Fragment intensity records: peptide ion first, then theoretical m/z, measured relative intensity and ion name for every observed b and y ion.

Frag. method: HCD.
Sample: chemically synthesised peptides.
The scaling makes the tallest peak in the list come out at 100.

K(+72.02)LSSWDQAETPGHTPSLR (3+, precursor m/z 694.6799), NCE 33
175.119 (29) "y1"
201.123 (3) "b3²⁺"
288.203 (2) "y2"
314.207 (26) "b2"
355.701 (4) "y6²⁺"
375.235 (3) "y3"
384.212 (3) "y7²⁺"
395.193 (3) "b6²⁺"
401.239 (20) "b3"
432.738 (19) "y8²⁺"
472.288 (43) "y4"
483.262 (7) "y9²⁺"
494.740 (2) "b8²⁺"
573.336 (24) "y5"
583.302 (5) "y11²⁺"
647.331 (4) "y12²⁺"
704.844 (8) "y13²⁺"
710.394 (6) "y6"
767.416 (10) "y7"
789.378 (6) "b6"
797.884 (8) "y14²⁺"
841.400 (4) "y15²⁺"
864.469 (100) "y8"
884.916 (19) "y16²⁺"
941.458 (3) "y17²⁺"
965.516 (33) "y9"
1094.559 (28) "y10"
1165.596 (24) "y11"
1293.655 (8) "y12"
1408.682 (10) "y13"

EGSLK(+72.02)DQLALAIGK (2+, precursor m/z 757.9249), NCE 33
147.113 (54) "y1"
187.071 (13) "b2"
204.134 (100) "y2"
274.103 (29) "b3"
317.218 (43) "y3"
388.255 (41) "y4"
501.340 (23) "y5"
572.377 (38) "y6"
685.461 (19) "y7"
702.330 (9) "b6"
813.519 (14) "y8"
928.546 (77) "y9"
1128.662 (46) "y10"

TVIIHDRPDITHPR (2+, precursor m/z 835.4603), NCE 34
175.119 (6) "y1"
201.123 (1) "b2"
272.172 (1) "y2"
314.207 (1) "b3"
409.231 (1) "y3"
496.275 (1) "y8²⁺"
622.318 (1) "y10²⁺"
623.362 (2) "y5"
679.377 (1) "b6"
699.878 (1) "b12²⁺"
738.389 (1) "y6"
835.442 (100) "y7"
991.543 (1) "y8"
1047.558 (2) "b9"
1261.690 (1) "b11"
1398.749 (1) "b12"

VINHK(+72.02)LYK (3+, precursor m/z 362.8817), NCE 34
147.113 (100) "y1"
213.160 (5) "b2"
310.176 (79) "y2"
327.203 (7) "b3"
380.721 (44) "y5²⁺"
423.260 (21) "y3"
437.743 (22) "y6²⁺"
464.262 (2) "b4"
494.285 (2) "y7²⁺"
623.376 (70) "y4"
760.435 (29) "y5"
874.478 (19) "y6"

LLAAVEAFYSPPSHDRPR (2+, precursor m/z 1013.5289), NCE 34
175.119 (49) "y1"
227.175 (47) "b2"
272.172 (69) "y2"
298.213 (61) "b3"
369.250 (39) "b4"
428.273 (100) "y3"
597.361 (15) "b6"
715.352 (25) "y12²⁺"
900.445 (24) "y16²⁺"
961.496 (37) "y8"
1048.528 (13) "y9"
1211.592 (18) "y10"
1558.740 (13) "y13"

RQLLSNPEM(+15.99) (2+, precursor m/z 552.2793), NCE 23
166.053 (58) "y1"
285.167 (1) "b2"
295.096 (2) "y2"
356.709 (1) "b6²⁺"
392.149 (69) "y3"
398.251 (5) "b3"
405.235 (6) "b7²⁺"
469.756 (6) "b8²⁺"
506.192 (8) "y4"
511.335 (16) "b4"
593.224 (7) "y5"
598.367 (11) "b5"
706.308 (3) "y6"
712.410 (100) "b6"
809.463 (1) "b7"
819.392 (2) "y7"
938.505 (64) "b8"

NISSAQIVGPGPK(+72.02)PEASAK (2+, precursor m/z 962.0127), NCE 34
147.113 (6) "y1"
218.150 (3) "y2"
228.134 (33) "b2"
305.182 (9) "y3"
315.166 (8) "b3"
376.219 (10) "y4"
473.235 (7) "b5"
478.756 (2) "y9²⁺"
527.282 (5) "y10²⁺"
601.294 (16) "b6"
602.314 (76) "y6"
714.378 (12) "b7"
802.430 (4) "y7"
870.468 (2) "b9"
899.483 (15) "y8"
956.505 (14) "y9"
1053.557 (64) "y10"
1110.579 (100) "y11"
1209.647 (53) "y12"
1322.731 (10) "y13"
1450.790 (4) "y14"
1521.827 (2) "y15"
1695.891 (3) "y17"

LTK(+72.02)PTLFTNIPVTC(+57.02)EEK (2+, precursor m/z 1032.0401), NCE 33
147.113 (77) "y1"
215.139 (52) "b2"
276.155 (51) "y2"
405.198 (29) "y3"
415.255 (65) "b3"
512.308 (38) "b4"
975.482 (100) "y8"

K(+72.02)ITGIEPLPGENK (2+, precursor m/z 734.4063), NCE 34
147.113 (9) "y1"
261.156 (10) "y2"
314.207 (17) "b2"
390.198 (2) "y3"
415.255 (15) "b3"
447.220 (4) "y4"
472.277 (10) "b4"
544.273 (100) "y5"
585.361 (3) "b5"
657.357 (3) "y6"
754.409 (45) "y7"
883.452 (15) "y8"
996.536 (4) "y9"
1053.557 (14) "y10"
1154.605 (53) "y11"
1267.689 (4) "y12"

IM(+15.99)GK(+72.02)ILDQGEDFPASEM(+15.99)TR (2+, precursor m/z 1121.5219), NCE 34
175.119 (40) "y1"
261.127 (36) "b2"
318.148 (13) "b3"
518.264 (100) "b4"
631.348 (19) "b5"
639.277 (18) "y5"
807.367 (56) "y7"
954.435 (38) "y8"
1069.462 (20) "y9"
1255.526 (23) "y11"
1498.611 (21) "y13"
1611.696 (16) "y14"